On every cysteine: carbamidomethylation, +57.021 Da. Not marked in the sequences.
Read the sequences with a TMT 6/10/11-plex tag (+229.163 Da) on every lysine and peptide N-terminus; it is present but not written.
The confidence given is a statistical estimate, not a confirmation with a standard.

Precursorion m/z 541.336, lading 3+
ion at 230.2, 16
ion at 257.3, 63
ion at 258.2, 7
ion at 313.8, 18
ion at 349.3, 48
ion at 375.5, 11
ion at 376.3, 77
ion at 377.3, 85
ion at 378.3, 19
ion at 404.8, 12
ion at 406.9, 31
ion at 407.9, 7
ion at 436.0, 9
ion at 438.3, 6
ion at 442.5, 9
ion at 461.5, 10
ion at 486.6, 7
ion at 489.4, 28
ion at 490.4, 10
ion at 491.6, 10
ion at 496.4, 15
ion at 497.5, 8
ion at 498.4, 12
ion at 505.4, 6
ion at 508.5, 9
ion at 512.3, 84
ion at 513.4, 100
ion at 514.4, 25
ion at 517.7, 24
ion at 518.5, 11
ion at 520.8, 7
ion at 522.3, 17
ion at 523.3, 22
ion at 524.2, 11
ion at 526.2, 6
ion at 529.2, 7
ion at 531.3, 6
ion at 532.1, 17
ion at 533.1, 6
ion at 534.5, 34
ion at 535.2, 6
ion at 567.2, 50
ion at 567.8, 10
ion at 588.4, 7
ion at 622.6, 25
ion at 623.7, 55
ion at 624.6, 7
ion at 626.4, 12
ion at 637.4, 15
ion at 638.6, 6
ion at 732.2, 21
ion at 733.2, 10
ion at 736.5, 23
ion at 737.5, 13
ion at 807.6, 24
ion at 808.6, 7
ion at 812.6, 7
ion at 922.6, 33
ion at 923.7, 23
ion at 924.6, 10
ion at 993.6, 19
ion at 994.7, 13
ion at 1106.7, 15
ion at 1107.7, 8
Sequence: EASLQYLVLK, high, 90%
Mods: only the fixed ones
Chemical formula: C70[13C]8H130N14[15N]2O20
Calculated mass: 1620.9856 Da
Backbone bonds with an ion: 4 of 9
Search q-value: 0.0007
Protein: Putative thiosulfate sulfurtransferase (rhdA, P27477)
Residues: 279-288
Identified fragments:
ion at 230.2, 16 = unassigned
ion at 257.3, 63 = unassigned
ion at 258.2, 7 = unassigned
ion at 313.8, 18 = unassigned
ion at 349.3, 48 = unassigned
ion at 375.5, 11 = unassigned
ion at 376.3, 77 = y1
ion at 377.3, 85 = unassigned
ion at 378.3, 19 = unassigned
ion at 404.8, 12 = unassigned
ion at 406.9, 31 = unassigned
ion at 407.9, 7 = unassigned
ion at 436.0, 9 = unassigned
ion at 438.3, 6 = unassigned
ion at 442.5, 9 = unassigned
ion at 461.5, 10 = b6^2
ion at 486.6, 7 = unassigned
ion at 489.4, 28 = y2
ion at 490.4, 10 = y2 isotope
ion at 491.6, 10 = unassigned
ion at 496.4, 15 = unassigned
ion at 497.5, 8 = unassigned
ion at 498.4, 12 = unassigned
ion at 505.4, 6 = unassigned
ion at 508.5, 9 = unassigned
ion at 512.3, 84 = unassigned
ion at 513.4, 100 = unassigned
ion at 514.4, 25 = unassigned
ion at 517.7, 24 = b7^2
ion at 518.5, 11 = unassigned
ion at 520.8, 7 = unassigned
ion at 522.3, 17 = unassigned
ion at 523.3, 22 = unassigned
ion at 524.2, 11 = unassigned
ion at 526.2, 6 = unassigned
ion at 529.2, 7 = unassigned
ion at 531.3, 6 = unassigned
ion at 532.1, 17 = unassigned
ion at 533.1, 6 = unassigned
ion at 534.5, 34 = unassigned
ion at 535.2, 6 = unassigned
ion at 567.2, 50 = b8^2
ion at 567.8, 10 = unassigned
ion at 588.4, 7 = y3
ion at 622.6, 25 = unassigned
ion at 623.7, 55 = b9^2 or y9-18^2
ion at 624.6, 7 = unassigned
ion at 626.4, 12 = unassigned
ion at 637.4, 15 = unassigned
ion at 638.6, 6 = unassigned
ion at 732.2, 21 = unassigned
ion at 733.2, 10 = unassigned
ion at 736.5, 23 = unassigned
ion at 737.5, 13 = unassigned
ion at 807.6, 24 = unassigned
ion at 808.6, 7 = unassigned
ion at 812.6, 7 = unassigned
ion at 922.6, 33 = unassigned
ion at 923.7, 23 = unassigned
ion at 924.6, 10 = unassigned
ion at 993.6, 19 = unassigned
ion at 994.7, 13 = unassigned
ion at 1106.7, 15 = unassigned
ion at 1107.7, 8 = unassigned

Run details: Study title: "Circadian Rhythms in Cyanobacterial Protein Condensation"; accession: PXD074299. Derived from Synechococcus elongatus PCC 7942 = FACHB-805. Protein digestion was performed with trypsin. Acquisition: CID on Orbitrap Fusion Lumos. Fragment tolerance: 0.5 m/z.